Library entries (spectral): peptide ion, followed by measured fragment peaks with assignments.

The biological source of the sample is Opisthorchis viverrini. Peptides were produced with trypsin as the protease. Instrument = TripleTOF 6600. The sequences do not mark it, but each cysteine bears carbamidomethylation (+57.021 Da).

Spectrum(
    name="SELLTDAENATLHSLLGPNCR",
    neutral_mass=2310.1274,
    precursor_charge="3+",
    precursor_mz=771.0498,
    x=[120.076, 136.073, 189.087, 217.072, 217.084, 227.179, 229.111, 246.125, 302.170, 330.161, 330.186, 387.210, 399.234, 415.262, 443.235, 480.209, 499.287, 500.181, 544.314, 546.255, 548.320, 603.262, 603.286, 641.285, 667.264, 693.025, 699.391, 716.369, 782.402, 818.399, 826.896, 827.417, 829.440, 846.424, 875.414, 878.425, 884.428, 899.428, 913.485, 916.441, 917.473, 926.440, 927.948, 934.942, 934.966, 935.414, 940.988, 963.472, 991.485, 992.050, 992.519, 1020.015, 1036.436, 1048.025, 1053.517, 1053.606, 1094.506, 1145.539, 1166.590, 1266.641, 1267.627, 1279.597, 1452.750, 1581.775],
    rel_int=[134, 164, 327, 198, 798, 217, 123, 368, 123, 999, 614, 134, 93, 205, 239, 93, 123, 287, 205, 286, 123, 409, 461, 134, 123, 164, 116, 330, 175, 157, 368, 450, 175, 327, 175, 186, 737, 134, 175, 164, 164, 209, 327, 873, 696, 298, 164, 258, 859, 205, 205, 289, 380, 532, 368, 175, 297, 116, 205, 123, 123, 198, 368, 450],
    annotation=["", "", "a2+", "", "b2+", "", "", "", "a3+", "b3+", "", "", "", "", "", "", "", "", "", "y4+", "", "y5+", "", "", "", "", "", "", "y14-H2O++", "y15-NH3++", "y15++", "", "y7+", "b16-NH3++", "y16-H2O++", "", "y16++", "y8-NH3+", "", "", "", "y17-NH3++", "", "y17++", "", "", "", "", "y18++", "", "", "", "", "y19++", "y9+", "", "", "b11+", "y10+", "", "y11+", "", "y13+", "y14+"]
)
Confidence: 0.99

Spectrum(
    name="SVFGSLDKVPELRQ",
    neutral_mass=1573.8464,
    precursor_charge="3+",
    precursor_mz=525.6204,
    x=[114.089, 120.074, 120.081, 129.102, 135.082, 141.068, 159.112, 159.120, 187.106, 187.124, 205.094, 289.160, 334.180, 369.204, 416.249, 442.201, 457.586, 463.588, 545.309, 565.284, 592.818, 592.847, 593.337, 615.324, 621.324, 621.365, 621.883, 642.314, 642.346, 642.351, 642.380, 642.399, 643.331, 648.327, 694.944, 695.409, 695.877, 706.325, 710.394, 711.398, 720.380, 729.397, 741.443, 747.388, 748.410, 759.290, 823.477, 834.412, 834.454, 838.421, 869.471, 869.529, 871.385, 905.498, 933.504, 984.539, 1049.948, 1097.629, 1227.640, 1241.683, 1370.732, 1388.748, 1518.784, 1694.886],
    rel_int=[36, 30, 116, 36, 42, 35, 392, 246, 231, 36, 62, 32, 65, 51, 61, 24, 24, 72, 48, 30, 42, 66, 42, 32, 54, 42, 24, 30, 417, 163, 66, 30, 54, 66, 30, 96, 24, 36, 24, 36, 31, 49, 30, 60, 27, 30, 57, 91, 36, 30, 24, 58, 24, 70, 147, 36, 26, 32, 33, 261, 57, 999, 30, 98],
    annotation=["", "", "immonium F", "", "", "", "a2+", "", "b2+", "", "", "", "b3+", "", "", "", "", "y12+++", "y4+", "", "", "y10++", "", "", "", "", "", "", "", "y5+", "", "", "", "", "", "", "", "", "", "", "", "", "", "", "", "", "", "", "", "", "", "y7+", "", "", "b9+", "y8+", "", "y9+", "", "y11+", "y12-H2O+", "y12+", "", ""]
)
Confidence: 0.99

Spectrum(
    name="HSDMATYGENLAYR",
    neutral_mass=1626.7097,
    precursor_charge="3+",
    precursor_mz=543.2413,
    x=[110.075, 136.076, 137.074, 175.120, 187.071, 191.115, 201.121, 237.127, 322.154, 339.188, 402.145, 409.218, 471.161, 493.730, 494.257, 522.310, 533.317, 610.763, 625.211, 625.259, 626.237, 636.331, 636.352, 643.226, 643.264, 645.239, 720.337, 753.337, 765.381, 788.378, 804.400, 805.398, 806.343, 808.328, 822.393, 822.424, 822.495, 823.451, 863.313, 865.354, 866.441, 867.435, 968.483, 969.471, 985.476, 986.453, 986.510, 992.356, 1086.550, 1106.424],
    rel_int=[135, 999, 77, 217, 179, 135, 306, 147, 184, 135, 102, 717, 102, 91, 135, 640, 192, 261, 269, 415, 403, 403, 493, 550, 664, 314, 135, 237, 269, 181, 192, 224, 448, 135, 933, 403, 135, 314, 135, 135, 139, 147, 179, 47, 237, 135, 102, 314, 494, 227],
    annotation=["", "immonium Y", "", "y1+", "", "", "", "", "", "", "", "y3+", "b4+", "", "", "y4+", "", "", "", "", "", "", "y5+", "", "", "", "", "", "y6+", "", "y7-H2O+", "y7-NH3+", "", "", "", "y7+", "", "", "", "", "", "", "", "", "y8+", "", "", "", "", "b10+"]
)
Confidence: 0.99

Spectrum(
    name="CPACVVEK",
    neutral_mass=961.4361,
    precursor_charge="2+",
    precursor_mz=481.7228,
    x=[120.079, 129.102, 130.085, 133.044, 147.109, 213.072, 241.061, 243.143, 258.144, 271.148, 276.154, 312.093, 329.126, 341.220, 438.686, 460.238, 474.284, 524.246, 525.714, 526.237, 528.266, 535.256, 551.706, 575.253, 615.292, 634.320, 670.252, 671.337, 705.344, 705.372, 715.382, 716.325, 789.315, 802.402, 802.412, 816.345, 834.362, 944.441, 962.440, 1088.459],
    rel_int=[40, 61, 49, 85, 111, 50, 37, 40, 37, 37, 49, 55, 62, 122, 52, 73, 47, 53, 85, 52, 35, 61, 61, 61, 35, 110, 61, 110, 134, 207, 24, 24, 24, 162, 219, 22, 24, 280, 999, 52],
    annotation=["", "y1-H2O+", "y1-NH3+", "a1+", "", "", "", "", "y2-H2O+", "", "y2+", "", "b3+", "", "", "", "y4+", "", "", "", "", "", "", "", "", "y5+", "", "", "", "y6+", "", "", "", "", "y7+", "b7+", "", "", "precursor+", ""]
)
Confidence: 0.99

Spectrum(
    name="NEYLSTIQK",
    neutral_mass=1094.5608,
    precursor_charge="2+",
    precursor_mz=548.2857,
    x=[102.057, 129.107, 136.076, 147.118, 159.088, 185.054, 185.129, 199.070, 216.099, 226.086, 244.093, 275.114, 275.170, 302.172, 338.207, 345.119, 361.167, 362.134, 364.192, 373.105, 379.143, 388.253, 390.140, 407.161, 444.201, 487.251, 489.271, 489.300, 489.326, 495.728, 496.259, 520.242, 530.763, 531.253, 531.766, 539.272, 539.734, 540.270, 576.313, 576.333, 576.366, 578.314, 689.404, 689.432, 689.469, 690.304, 709.292, 729.435, 767.375, 783.366, 786.427, 852.423, 852.466, 852.484, 852.524, 852.550, 853.517, 932.404, 949.502, 981.532, 982.488, 991.486, 991.541, 1095.559],
    rel_int=[106, 149, 336, 130, 85, 124, 106, 175, 720, 297, 789, 87, 170, 64, 64, 96, 64, 127, 69, 75, 64, 82, 191, 446, 64, 87, 85, 187, 166, 60, 106, 191, 85, 154, 112, 91, 91, 127, 127, 629, 191, 66, 806, 400, 85, 85, 64, 64, 66, 60, 85, 127, 714, 999, 210, 106, 233, 42, 91, 48, 43, 403, 170, 366],
    annotation=["", "", "immonium Y", "", "", "", "", "", "a2+", "b2-H2O+", "b2+", "", "y2+", "int LST", "", "", "", "", "", "", "", "y3+", "", "b3+", "", "", "", "y4+", "", "", "", "b4+", "", "", "", "precursor-H2O++", "", "", "", "y5+", "", "", "", "y6+", "", "b6-H2O+", "", "", "", "", "", "", "", "y7+", "", "", "", "", "", "y8+", "", "", "", ""]
)
Confidence: 0.99

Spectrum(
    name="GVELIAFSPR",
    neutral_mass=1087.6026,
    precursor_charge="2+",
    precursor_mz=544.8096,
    x=[120.081, 129.106, 133.060, 133.085, 157.097, 215.104, 215.145, 235.117, 263.115, 272.167, 286.144, 338.186, 359.201, 399.224, 409.242, 438.264, 439.209, 481.237, 482.283, 484.321, 506.243, 506.281, 516.253, 577.275, 577.324, 578.304, 673.366, 690.396, 704.407, 727.359, 803.451, 803.496, 804.492, 852.446, 932.511, 933.497, 959.594, 1083.575],
    rel_int=[106, 422, 158, 120, 528, 106, 158, 106, 106, 158, 490, 106, 264, 528, 106, 106, 120, 106, 106, 150, 159, 702, 120, 211, 999, 280, 120, 951, 107, 159, 279, 264, 292, 158, 106, 106, 106, 345],
    annotation=["immonium F", "", "", "", "b2+", "", "", "", "", "y2+", "b3+", "", "y3+", "b4+", "", "", "", "", "", "", "", "y4+", "", "", "", "", "y6-NH3+", "y6+", "", "", "", "", "", "", "y8+", "", "", ""]
)
Confidence: 0.99